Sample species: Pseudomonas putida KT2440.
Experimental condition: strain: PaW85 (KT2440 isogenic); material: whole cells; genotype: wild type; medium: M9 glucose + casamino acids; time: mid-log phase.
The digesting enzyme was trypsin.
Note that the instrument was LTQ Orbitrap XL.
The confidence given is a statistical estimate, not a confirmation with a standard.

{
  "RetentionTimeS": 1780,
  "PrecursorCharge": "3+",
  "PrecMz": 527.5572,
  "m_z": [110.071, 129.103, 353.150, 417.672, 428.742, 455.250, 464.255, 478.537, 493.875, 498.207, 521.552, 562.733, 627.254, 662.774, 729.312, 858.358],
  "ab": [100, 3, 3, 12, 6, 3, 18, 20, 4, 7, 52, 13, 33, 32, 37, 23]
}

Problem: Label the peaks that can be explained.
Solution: b6+ = 729.31, b7+ +E = 858.36, b8++ +H = 498.21, b9++ +E = 562.73, b10++ +E = 627.25, b11++ +A = 662.77, y6-H2O++ = 353.15, y7-H2O++ = 417.67, parent-H2O+++ = 521.55, imm. H = 110.07

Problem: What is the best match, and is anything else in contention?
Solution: DRVNEDEHEEAHT (0.99)